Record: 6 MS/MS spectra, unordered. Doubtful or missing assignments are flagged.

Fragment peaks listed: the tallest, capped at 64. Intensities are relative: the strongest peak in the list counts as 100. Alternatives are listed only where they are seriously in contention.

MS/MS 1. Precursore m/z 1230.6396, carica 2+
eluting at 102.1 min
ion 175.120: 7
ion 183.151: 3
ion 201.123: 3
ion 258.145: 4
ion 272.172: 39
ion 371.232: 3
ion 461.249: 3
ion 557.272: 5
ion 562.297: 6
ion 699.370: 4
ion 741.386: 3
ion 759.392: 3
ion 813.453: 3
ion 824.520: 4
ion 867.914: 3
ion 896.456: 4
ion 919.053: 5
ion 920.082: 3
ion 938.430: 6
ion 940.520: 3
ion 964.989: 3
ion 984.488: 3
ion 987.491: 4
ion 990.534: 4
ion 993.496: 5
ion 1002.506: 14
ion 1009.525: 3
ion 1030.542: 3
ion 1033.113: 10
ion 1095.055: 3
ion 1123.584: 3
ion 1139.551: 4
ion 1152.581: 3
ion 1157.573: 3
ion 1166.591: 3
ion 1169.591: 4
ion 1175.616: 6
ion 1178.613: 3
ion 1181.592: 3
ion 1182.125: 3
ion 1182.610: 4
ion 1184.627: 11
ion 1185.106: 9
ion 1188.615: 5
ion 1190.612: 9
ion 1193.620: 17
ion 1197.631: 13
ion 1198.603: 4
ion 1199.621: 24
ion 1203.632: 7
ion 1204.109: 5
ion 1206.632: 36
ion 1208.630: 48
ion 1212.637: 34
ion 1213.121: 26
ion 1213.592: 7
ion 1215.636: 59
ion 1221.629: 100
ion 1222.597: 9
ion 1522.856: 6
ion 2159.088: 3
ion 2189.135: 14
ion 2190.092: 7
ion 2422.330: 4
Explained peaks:
175.12: y1
258.15: SGL internal
272.17: y2
741.39: y7-H2O
759.39: y7
896.46: y8
938.43: b9
1009.53: y9
1030.54: b20^2+
1095.06: b21^2+
1123.58: y21^2+
1221.63: parent-H2O^2+
1522.86: y14
2189.14: b21
Likeliest peptide: TLLEGSGLESIISIIHSSLAEPR and a calcium ion in place of two protons (+37.947 Da), position not fixed by the fragments
Reliability: doubtful
Other contenders: none
Observed mass: 2459.265 Da

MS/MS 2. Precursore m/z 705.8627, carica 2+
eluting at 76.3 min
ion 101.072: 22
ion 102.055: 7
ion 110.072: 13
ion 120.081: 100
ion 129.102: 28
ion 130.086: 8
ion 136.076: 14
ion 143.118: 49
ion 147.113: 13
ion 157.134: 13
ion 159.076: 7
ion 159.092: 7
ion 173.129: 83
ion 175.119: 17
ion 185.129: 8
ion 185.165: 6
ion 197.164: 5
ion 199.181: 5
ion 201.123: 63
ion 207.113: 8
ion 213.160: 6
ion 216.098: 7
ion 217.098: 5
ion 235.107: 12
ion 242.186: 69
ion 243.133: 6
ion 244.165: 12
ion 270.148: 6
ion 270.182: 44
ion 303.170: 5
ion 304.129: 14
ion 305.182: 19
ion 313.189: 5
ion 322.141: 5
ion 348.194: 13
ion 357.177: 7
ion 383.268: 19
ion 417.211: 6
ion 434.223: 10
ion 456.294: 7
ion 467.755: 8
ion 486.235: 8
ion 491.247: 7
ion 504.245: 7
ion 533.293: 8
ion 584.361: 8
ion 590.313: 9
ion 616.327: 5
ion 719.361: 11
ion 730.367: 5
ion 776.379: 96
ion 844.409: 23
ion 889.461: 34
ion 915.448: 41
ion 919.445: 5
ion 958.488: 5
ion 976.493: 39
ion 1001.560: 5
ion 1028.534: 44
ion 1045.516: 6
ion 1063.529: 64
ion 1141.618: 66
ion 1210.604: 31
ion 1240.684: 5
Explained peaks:
102.06: imm. E
120.08: imm. F
129.10: y1-H2O
130.09: y1-NH3
147.11: y1
159.08: SA internal
173.13: a2
201.12: b2
207.11: FS-CO internal
217.10: FS-H2O internal
235.11: FS internal
304.13: FSS-H2O internal
305.18: y3
322.14: FSS internal
348.19: b3
357.18: IGE[Carbamidomethyl] internal
417.21: b4-H2O
434.22: y4
504.25: b5-H2O
533.29: y5
719.36: y6
776.38: y7
889.46: y8
958.49: y9-H2O
976.49: y9
1045.52: y10-H2O
1063.53: y10
1210.60: y11
Likeliest peptide: SLFSSIGE[Carbamidomethyl]VESAK
Reliability: doubtful
Other contenders: SLFSSIGEVE[Carbamidomethyl]SAK - doubtful
The site of the modification is ambiguous.
Observed mass: 1409.711 Da

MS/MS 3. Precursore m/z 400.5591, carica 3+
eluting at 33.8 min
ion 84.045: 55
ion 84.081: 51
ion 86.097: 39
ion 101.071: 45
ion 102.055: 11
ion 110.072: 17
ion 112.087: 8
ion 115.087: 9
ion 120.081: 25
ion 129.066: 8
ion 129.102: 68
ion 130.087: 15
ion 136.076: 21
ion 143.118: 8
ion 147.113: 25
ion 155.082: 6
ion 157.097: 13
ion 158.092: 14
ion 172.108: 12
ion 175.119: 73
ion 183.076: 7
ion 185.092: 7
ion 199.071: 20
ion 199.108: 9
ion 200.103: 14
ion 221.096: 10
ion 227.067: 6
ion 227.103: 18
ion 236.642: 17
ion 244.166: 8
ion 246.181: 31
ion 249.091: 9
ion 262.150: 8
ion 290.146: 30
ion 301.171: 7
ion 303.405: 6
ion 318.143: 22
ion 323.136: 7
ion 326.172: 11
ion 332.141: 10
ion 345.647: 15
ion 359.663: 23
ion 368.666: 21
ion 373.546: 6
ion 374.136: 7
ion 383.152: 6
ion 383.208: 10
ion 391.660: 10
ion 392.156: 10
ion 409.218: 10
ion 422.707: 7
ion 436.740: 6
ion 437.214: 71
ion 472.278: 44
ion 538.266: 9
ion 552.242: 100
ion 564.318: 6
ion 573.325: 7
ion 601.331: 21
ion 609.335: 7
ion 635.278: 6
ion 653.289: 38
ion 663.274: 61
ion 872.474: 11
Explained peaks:
84.05: imm. E-H2O
84.08: imm. K-NH3
101.07: a1
102.06: imm. E
129.07: b1
129.10: y1-H2O
130.09: y1-NH3
147.11: y1
172.11: a2
200.10: b2
236.64: y4^2+
246.18: y2
436.74: y8^2+
472.28: y4
573.33: y5
609.34: b6-H2O
872.47: y8
Likeliest peptide: [Carbamidomethyl]-AAKPTTTPEVK
Reliability: leaning
Other contenders: none
Observed mass: 1198.655 Da

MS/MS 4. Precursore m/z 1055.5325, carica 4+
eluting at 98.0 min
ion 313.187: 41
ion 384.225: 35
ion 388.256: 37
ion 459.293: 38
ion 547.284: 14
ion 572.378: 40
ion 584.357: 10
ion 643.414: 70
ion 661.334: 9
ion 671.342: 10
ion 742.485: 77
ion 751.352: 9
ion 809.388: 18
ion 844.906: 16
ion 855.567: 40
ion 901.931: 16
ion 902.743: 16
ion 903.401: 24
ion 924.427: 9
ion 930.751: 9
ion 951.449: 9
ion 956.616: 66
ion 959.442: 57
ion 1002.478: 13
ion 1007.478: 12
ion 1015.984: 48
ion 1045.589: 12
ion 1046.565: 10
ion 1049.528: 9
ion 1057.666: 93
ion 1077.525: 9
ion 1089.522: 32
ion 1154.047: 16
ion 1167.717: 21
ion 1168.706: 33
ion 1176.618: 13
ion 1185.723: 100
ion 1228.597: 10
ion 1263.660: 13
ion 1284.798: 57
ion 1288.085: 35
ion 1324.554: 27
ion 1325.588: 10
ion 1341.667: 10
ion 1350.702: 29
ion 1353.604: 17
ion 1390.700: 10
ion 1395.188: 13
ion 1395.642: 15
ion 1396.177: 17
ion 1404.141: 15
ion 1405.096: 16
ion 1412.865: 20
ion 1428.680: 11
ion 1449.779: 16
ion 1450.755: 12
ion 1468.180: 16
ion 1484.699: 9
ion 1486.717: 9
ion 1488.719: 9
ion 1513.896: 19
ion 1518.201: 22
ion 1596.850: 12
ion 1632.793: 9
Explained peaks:
313.19: b3
384.23: b4
388.26: y4
459.29: y5
547.28: b5
572.38: y6
584.36: y12-H2O^2+
643.41: y7
671.34: b12^2+
742.49: y8
751.35: b7
809.39: b14^2+
844.91: b15^2+
855.57: y9
901.93: b16^2+
902.74: b24^3+
956.62: y10
959.44: b17^2+
1007.48: b18-NH3^2+
1015.98: b18^2+
1057.67: y11
1089.52: b19^2+
1154.05: b20^2+
1167.72: y12-H2O
1168.71: y12-NH3
1185.72: y12
1228.60: b11
1284.80: y13
1288.09: b23^2+
1341.67: b12
1353.60: b24^2+
1404.14: b25^2+
1412.87: y14
1488.72: b13
1513.90: y15
Likeliest peptide: AIQAYGM[Oxidation]KPHDIFEANDLFEN[Ammonia-loss]GNMTQVQTTLVALAGLAK
Reliability: doubtful
Other contenders: AIQAYGM[Oxidation]KPHDIFEANDLFENGN[Ammonia-loss]MTQVQTTLVALAGLAK - doubtful
The site of the modification is ambiguous.
Observed mass: 4218.101 Da

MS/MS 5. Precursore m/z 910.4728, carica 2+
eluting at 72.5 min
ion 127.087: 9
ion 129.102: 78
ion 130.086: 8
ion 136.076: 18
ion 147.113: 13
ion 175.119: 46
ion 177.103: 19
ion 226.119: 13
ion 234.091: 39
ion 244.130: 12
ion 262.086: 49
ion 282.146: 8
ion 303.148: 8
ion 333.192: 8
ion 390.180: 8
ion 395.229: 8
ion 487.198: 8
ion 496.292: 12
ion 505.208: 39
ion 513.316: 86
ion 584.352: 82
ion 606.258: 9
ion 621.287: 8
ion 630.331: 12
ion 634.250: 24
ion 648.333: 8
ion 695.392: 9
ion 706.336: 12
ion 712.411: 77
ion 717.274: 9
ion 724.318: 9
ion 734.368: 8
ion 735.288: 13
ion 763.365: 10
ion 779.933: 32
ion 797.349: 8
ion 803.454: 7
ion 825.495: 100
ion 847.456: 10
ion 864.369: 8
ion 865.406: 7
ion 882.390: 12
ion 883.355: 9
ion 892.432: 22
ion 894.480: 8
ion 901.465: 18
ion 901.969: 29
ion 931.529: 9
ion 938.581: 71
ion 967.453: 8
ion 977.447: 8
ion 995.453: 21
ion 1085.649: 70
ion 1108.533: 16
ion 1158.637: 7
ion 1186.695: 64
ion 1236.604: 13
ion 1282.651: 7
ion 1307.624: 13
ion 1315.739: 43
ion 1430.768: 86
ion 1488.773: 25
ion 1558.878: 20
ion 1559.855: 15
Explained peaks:
175.12: y1
234.09: a2
244.13: KD internal
262.09: b2
303.15: C[Propionamide]K internal
390.18: b3
487.20: b4-H2O
496.29: y4-NH3
505.21: b4
513.32: y4
584.35: y5
606.26: a5
634.25: b5
695.39: y6-NH3
712.41: y6
779.93: y13^2+
825.50: y7
901.47: parent-H2O^2+
901.97: parent-NH3^2+
938.58: y8
967.45: a8
977.45: b8-H2O
995.45: b8
1085.65: y9
1108.53: b9
1186.70: y10
1236.60: b10
1307.62: b11
1315.74: y11
1430.77: y12
1558.88: y13
Likeliest peptide: SC[Propionamide]KDETFLLQAPLQR
Reliability: leaning
Other contenders: none
Observed mass: 1818.931 Da

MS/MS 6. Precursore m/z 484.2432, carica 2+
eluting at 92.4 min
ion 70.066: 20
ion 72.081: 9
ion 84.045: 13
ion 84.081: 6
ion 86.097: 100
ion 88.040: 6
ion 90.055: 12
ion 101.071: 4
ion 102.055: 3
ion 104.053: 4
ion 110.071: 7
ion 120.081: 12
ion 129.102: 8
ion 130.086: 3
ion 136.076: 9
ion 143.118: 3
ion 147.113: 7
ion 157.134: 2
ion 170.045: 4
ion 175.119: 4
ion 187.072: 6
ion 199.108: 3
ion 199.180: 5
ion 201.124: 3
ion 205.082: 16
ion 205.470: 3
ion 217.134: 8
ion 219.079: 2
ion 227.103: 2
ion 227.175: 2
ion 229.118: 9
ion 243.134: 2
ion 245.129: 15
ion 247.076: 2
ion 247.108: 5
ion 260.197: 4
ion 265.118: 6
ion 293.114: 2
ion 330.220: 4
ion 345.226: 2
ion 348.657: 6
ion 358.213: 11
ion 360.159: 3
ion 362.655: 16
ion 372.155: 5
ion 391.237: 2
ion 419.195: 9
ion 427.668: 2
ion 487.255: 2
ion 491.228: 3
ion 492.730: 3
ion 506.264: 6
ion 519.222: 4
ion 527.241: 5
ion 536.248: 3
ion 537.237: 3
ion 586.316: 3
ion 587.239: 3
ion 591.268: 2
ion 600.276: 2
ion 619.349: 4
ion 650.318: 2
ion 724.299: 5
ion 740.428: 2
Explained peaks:
70.07: imm. P
84.05: imm. E-H2O
86.10: imm. L/I
88.04: imm. D
90.06: y1
102.06: a1
120.08: imm. F
136.08: imm. Y
187.07: y2-H2O
199.18: IL-CO internal
201.12: LD-CO internal
205.08: y2
217.13: PF-CO internal
227.18: IL internal
229.12: LD internal
245.13: PF internal
265.12: a2
293.11: b2
358.21: PFI internal
372.16: b3-H2O
519.22: b4-H2O
537.24: b4
650.32: b5
Likeliest peptide: EYPFILDA
Reliability: leaning
Other contenders: none
Observed mass: 966.472 Da

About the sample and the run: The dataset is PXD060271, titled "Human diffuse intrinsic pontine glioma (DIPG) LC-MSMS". The analysed material came from Homo sapiens. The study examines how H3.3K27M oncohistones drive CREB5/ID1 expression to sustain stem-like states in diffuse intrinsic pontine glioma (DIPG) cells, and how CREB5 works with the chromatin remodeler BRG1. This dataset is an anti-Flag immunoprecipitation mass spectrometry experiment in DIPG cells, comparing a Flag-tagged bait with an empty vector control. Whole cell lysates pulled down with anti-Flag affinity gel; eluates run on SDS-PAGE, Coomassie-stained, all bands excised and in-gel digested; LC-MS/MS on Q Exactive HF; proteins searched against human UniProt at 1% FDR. Sample details: material: cells; extract: anti-Flag immunoprecipitation. The proteins underwent trypsin digestion. Precursors were fragmented using HCD; instrument: Q Exactive HF.